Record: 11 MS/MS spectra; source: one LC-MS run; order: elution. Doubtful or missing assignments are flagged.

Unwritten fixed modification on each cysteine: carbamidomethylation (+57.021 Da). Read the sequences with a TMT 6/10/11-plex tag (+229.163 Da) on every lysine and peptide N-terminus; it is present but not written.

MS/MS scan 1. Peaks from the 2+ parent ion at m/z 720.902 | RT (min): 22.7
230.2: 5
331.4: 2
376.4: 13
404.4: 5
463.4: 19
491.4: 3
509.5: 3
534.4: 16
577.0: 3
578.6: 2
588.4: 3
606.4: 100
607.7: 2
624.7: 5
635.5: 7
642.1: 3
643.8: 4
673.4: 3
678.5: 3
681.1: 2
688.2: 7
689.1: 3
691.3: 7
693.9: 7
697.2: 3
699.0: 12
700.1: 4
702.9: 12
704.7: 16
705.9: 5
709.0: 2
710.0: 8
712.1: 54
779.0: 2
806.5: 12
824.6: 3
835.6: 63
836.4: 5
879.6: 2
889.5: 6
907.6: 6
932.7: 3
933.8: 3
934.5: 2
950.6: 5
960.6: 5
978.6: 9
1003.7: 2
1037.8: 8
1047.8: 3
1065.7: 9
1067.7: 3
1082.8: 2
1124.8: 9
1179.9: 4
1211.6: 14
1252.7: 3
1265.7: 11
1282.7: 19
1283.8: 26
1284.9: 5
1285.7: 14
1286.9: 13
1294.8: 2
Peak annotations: 534.4 y3, 635.5 y4, 835.6 y6, 1037.8 y8, 1124.8 y9, 404.4 b2, 491.4 b3, 606.4 b4, 806.5 b6, 907.6 b7, 978.6 b8, 1065.7 b9, 588.4 b4-H2O, 889.5 b7-H2O, 960.6 b8-H2O, 879.6 a7, 376.4 y1 or a2, 463.4 y2 or a3, 712.1 prec-H2O++, 836.4 y6 M+1
Top candidate: SSSDLSTASK [99%]

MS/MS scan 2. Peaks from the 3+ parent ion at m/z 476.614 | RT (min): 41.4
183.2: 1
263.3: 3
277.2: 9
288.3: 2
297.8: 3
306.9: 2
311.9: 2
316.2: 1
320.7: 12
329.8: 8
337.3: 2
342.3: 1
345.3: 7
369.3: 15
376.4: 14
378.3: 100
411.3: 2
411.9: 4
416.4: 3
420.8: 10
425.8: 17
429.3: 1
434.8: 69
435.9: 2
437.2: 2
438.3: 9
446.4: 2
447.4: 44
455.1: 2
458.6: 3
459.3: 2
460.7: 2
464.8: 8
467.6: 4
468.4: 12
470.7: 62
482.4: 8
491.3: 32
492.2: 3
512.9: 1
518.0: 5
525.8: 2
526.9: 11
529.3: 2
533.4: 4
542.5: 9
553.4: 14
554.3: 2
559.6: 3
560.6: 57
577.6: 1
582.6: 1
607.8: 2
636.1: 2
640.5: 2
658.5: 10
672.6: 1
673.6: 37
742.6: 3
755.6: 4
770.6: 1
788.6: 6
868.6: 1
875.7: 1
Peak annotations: 376.4 y1, 447.4 y2, 560.6 y3, 673.6 y4, 788.6 y5, 438.3 y6++, 345.3 b1, 416.4 b2, 553.4 b3, 277.2 b3++, 320.7 b4++, 755.6 b5, 378.3 b5++, 868.6 b6, 434.8 b6++, 491.3 b7++, 526.9 b8++, 533.4 y8-H2O++, 311.9 b4-H2O++, 369.3 b5-H2O++, 425.8 b6-H2O++, 482.4 b7-H2O++, 518.0 b8-H2O++, 542.5 y8++ or y3-H2O, 470.7 prec-H2O+++, 554.3 b3 M+1
Top candidate: DAHSN[Deamidated]LLAK [99%]

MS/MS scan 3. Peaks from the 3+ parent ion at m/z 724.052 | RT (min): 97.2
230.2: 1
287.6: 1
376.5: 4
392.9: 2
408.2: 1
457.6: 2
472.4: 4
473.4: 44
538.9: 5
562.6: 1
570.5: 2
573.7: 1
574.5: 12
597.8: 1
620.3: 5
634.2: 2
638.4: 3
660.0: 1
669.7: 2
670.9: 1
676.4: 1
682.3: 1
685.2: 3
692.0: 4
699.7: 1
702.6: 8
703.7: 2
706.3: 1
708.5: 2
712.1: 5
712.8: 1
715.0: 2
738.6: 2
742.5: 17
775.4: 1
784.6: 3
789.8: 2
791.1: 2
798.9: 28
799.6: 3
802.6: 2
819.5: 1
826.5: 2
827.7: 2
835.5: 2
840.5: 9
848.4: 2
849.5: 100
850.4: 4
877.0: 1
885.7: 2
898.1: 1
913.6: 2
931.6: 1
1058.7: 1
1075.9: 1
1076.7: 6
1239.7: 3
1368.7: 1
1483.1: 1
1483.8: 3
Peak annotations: 376.5 y1, 473.4 y2, 574.5 y3, 799.6 b5, 1076.7 b7, 1239.7 b8, 685.2 b9++, 1483.8 b10, 742.5 b10++, 798.9 b11++, 849.5 b12++, 784.6 y5-H2O, 840.5 b12-H2O++
Top candidate: VQINDNYYEDLTPK [99%]

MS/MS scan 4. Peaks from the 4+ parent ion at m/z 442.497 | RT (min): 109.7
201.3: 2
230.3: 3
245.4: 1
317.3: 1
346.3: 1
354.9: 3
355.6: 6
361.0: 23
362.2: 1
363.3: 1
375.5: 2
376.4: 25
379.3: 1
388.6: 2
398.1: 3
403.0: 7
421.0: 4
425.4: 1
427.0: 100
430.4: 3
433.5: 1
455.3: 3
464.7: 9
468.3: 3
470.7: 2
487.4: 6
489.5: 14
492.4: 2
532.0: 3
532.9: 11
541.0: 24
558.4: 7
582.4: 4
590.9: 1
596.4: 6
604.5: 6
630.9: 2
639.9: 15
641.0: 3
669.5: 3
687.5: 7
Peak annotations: 376.4 y1, 489.5 y2, 604.5 y3, 541.0 y7++, 430.4 b2, 487.4 b3, 558.4 b4, 687.5 b5, 532.9 b8++, 582.4 b9++, 639.9 b10++
Top candidate: SLGAEPLEVDLK with a calcium ion in place of two protons (+37.947 Da); the site is not settled [90%]

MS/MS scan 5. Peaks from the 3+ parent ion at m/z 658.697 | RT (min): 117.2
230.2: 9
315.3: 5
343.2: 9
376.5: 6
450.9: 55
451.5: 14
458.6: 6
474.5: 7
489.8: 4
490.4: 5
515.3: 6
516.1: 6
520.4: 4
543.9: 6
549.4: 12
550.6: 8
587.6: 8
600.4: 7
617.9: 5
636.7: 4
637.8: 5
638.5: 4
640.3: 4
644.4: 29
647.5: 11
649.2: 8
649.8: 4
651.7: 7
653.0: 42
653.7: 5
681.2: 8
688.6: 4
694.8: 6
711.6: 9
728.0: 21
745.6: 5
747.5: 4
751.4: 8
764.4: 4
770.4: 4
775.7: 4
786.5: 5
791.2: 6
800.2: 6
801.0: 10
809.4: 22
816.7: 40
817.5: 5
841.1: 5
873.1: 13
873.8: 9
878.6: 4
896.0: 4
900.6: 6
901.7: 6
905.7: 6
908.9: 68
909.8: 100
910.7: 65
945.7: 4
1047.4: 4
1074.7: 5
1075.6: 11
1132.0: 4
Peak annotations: none made
Top candidate: unassigned

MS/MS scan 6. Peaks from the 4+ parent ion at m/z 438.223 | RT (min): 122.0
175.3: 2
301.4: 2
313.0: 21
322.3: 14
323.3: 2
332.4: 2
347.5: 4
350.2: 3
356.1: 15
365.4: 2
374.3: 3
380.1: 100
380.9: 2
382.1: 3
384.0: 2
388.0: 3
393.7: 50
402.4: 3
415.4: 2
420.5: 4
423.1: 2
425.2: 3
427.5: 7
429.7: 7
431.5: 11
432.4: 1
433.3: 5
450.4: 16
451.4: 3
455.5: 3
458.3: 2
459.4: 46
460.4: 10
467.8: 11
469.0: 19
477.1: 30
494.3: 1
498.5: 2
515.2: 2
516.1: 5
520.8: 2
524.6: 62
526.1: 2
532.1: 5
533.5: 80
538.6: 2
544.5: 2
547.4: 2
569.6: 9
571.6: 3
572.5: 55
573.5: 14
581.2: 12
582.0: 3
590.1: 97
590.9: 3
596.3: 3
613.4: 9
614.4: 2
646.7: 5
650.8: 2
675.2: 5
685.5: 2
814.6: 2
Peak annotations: none made
Top candidate: no reliable match

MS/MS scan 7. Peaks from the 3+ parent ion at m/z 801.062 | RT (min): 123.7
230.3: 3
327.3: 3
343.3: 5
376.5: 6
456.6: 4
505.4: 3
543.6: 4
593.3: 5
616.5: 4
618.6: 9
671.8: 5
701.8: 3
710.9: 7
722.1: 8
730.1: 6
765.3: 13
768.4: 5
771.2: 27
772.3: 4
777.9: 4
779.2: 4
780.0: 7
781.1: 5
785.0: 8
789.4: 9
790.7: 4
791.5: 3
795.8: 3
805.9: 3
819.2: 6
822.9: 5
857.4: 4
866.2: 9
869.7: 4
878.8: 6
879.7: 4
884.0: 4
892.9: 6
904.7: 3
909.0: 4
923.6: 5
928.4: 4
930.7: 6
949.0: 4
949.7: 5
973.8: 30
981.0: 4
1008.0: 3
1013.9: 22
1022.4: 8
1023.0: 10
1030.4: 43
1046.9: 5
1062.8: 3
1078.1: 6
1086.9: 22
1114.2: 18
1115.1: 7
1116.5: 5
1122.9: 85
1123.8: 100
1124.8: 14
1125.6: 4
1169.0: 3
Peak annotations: none made
Top candidate: unknown

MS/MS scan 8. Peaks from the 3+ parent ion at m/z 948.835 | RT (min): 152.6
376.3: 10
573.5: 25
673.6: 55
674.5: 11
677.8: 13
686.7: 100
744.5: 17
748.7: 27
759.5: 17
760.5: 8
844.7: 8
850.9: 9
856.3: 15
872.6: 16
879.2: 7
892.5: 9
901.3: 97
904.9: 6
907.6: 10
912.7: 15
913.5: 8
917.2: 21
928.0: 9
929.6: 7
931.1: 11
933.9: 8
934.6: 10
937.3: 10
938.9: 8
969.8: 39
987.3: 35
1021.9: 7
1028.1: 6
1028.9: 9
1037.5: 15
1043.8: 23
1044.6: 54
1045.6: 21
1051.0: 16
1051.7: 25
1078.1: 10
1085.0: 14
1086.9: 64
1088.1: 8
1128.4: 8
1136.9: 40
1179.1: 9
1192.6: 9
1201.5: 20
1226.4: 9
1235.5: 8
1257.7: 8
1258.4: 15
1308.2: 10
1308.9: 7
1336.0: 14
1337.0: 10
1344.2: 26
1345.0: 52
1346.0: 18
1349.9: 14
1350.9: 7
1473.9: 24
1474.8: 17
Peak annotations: 376.3 y1, 673.6 y4, 744.5 y5, 907.6 y6, 1349.9 y11, 844.7 y14++, 901.3 y15++, 987.3 y17++, 1043.8 y18++, 1136.9 y19++, 1201.5 y20++, 1257.7 y21++, 573.5 b3, 759.5 b4, 872.6 b5, 929.6 b6, 1044.6 b7, 748.7 b11++, 856.3 b14++, 912.7 b15++, 969.8 b16++, 1051.0 b17++, 1086.9 b18++, 1235.5 b21++, 674.5 y4 M+1, 760.5 b4 M+1, 1045.6 b7 M+1, 1350.9 y11 M+1
Top candidate: TLEWIGDINSDGSAINYAPSIK + a sodium ion in place of a proton (+21.982 Da) (site open) [90%]

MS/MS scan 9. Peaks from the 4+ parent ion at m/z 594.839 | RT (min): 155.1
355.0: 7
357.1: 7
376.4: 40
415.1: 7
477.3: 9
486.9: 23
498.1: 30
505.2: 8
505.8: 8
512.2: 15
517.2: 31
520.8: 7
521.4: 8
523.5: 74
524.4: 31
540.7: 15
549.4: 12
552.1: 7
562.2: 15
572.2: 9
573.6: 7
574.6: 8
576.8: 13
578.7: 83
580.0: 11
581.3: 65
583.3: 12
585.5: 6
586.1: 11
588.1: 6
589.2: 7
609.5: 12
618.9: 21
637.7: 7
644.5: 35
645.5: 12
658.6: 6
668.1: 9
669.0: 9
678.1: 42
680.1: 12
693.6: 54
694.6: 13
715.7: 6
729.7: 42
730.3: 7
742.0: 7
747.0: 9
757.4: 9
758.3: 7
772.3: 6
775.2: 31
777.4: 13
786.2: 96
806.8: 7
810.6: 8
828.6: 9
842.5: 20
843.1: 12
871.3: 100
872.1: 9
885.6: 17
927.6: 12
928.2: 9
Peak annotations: 376.4 y1, 523.5 y2, 693.6 y4, 806.8 y5, 585.5 y8++, 678.1 y10++, 775.2 y12++, 517.2 y12+++, 578.7 y14+++, 644.5 b4, 828.6 b6, 885.6 b7, 680.1 b11++, 729.7 b12++, 786.2 b13++, 842.5 b14++, 871.3 b15++, 927.6 b16++, 540.7 b9++ or y13+++, 524.4 y2 M+1, 645.5 b4 M+1, 694.6 y4 M+1
Top candidate: VEADLAGHGQEVLIGLFK, carrying a sodium ion in place of a proton (+21.982 Da) at an undetermined site [90%]

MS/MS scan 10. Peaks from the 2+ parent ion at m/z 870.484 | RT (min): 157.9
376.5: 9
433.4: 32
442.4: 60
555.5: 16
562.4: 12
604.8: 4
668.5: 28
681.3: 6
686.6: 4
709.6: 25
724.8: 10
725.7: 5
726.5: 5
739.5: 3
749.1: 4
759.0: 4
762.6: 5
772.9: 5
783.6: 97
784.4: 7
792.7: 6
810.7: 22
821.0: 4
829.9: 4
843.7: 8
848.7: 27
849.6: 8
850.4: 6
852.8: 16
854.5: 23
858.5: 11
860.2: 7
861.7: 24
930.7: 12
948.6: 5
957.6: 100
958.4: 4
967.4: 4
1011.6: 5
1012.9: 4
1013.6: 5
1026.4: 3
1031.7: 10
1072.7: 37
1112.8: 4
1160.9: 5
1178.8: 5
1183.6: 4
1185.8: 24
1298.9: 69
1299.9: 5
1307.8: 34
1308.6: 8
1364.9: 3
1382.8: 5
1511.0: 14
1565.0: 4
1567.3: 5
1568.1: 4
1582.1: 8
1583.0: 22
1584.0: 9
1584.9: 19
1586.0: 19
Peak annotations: 376.5 y1, 433.4 y2, 562.4 y3, 709.6 y4, 810.7 y5, 957.6 y6, 1072.7 y7, 1185.8 y8, 1298.9 y9, 442.4 b2, 555.5 b3, 668.5 b4, 783.6 b5, 930.7 b6, 1031.7 b7, 1178.8 b8, 1307.8 b9, 1364.9 b10, 792.7 y5-H2O, 1013.6 b7-H2O, 861.7 prec-H2O++, 784.4 b5 M+1, 1299.9 y9 M+1, 1308.6 b9 M+1
Top candidate: PDLLDFTFEGK [99%]

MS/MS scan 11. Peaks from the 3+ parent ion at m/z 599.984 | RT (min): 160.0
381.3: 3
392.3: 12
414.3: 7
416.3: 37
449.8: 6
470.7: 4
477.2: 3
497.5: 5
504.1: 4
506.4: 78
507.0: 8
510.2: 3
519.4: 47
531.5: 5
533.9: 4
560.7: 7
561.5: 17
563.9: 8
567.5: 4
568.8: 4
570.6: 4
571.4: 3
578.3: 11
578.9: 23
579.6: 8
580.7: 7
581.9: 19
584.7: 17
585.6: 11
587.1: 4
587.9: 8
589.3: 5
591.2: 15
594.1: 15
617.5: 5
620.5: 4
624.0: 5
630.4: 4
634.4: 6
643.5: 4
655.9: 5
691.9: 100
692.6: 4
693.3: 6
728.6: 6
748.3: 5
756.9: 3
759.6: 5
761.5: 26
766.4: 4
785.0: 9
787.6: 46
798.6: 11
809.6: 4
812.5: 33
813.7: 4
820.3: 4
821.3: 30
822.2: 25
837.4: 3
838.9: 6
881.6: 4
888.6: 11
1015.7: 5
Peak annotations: none made
Top candidate: no reliable match

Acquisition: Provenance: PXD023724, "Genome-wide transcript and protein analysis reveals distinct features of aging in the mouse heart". The sample was obtained from Mus musculus. The proteins had been digested by trypsin. The instrument in this experiment was Orbitrap Fusion; ions were fragmented by CID. Fragment masses are of low resolution, good to about 0.5 m/z.